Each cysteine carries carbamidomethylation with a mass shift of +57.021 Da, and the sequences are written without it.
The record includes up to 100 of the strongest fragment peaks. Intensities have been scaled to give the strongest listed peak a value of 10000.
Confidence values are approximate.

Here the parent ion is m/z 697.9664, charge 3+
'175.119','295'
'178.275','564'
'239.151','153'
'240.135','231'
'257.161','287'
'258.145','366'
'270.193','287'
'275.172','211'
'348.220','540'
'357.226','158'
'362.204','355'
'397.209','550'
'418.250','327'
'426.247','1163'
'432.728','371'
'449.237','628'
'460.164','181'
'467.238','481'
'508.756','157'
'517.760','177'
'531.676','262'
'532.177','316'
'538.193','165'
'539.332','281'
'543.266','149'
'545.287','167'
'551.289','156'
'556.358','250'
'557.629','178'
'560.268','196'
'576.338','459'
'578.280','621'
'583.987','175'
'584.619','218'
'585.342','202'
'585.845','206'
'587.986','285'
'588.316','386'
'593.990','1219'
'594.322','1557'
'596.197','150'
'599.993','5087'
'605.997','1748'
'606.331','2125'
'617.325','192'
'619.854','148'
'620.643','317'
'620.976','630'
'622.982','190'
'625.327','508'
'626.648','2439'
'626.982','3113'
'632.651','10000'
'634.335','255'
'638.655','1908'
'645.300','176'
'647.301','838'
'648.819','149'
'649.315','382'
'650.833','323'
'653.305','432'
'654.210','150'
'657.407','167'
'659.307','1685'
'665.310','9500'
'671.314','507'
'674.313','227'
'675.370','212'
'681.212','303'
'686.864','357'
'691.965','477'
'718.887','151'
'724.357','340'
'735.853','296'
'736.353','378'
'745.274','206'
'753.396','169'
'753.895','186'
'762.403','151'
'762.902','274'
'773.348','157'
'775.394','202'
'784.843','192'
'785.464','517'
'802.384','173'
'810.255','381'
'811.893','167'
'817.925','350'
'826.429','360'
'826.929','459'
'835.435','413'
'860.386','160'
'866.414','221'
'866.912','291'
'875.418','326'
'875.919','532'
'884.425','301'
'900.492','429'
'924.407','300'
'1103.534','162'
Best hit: RLSS[+79.9663]LRAS[+79.9663]TSKS[+79.9663]ESSQK
Match confidence: moderate, 80%
Competing matches: RLSS[+79.9663]LRAST[+79.9663]SKS[+79.9663]ESSQK (very low, 10%)
The fragments leave the site open.
Explained peaks (first sequence): y2-H2O+ = 257.161, y2-NH3+ = 258.145, b2+ = 270.193, y2+ = 275.172, b6-H3PO4++ = 348.220, b3+ = 357.226, y3+ = 362.204, b6++ = 397.209, b4-H3PO4+ = 426.247, b7++ = 432.728, y4+ = 449.237, b8-H3PO4++ = 467.238, b9-H3PO4++ = 517.760, b5-H3PO4+ = 539.332, y5-H2O+ = 560.268, y5+ = 578.280, b11-H3PO4++ = 625.327, y6-H3PO4+ = 647.301, prec-H3PO4+++ = 665.310, b11++ = 674.313, prec-H2O+++ = 691.965, y13-H3PO4++ = 735.853, y13-H3PO4++ iso1 = 736.353, y6+ = 745.274, b13-H3PO4++ = 773.348, b6-H2O+ = 775.394, y13++ = 784.843, b15-H3PO4++ = 860.386, b16-H3PO4++ = 924.407

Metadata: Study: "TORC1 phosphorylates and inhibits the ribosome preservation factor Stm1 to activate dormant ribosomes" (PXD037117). Organisms in this study: Saccharomyces cerevisiae and Homo sapiens. Conditions of this sample: extract: phosphopeptides (Fe(III)-IMAC enrichment). The data come from Orbitrap Fusion Lumos.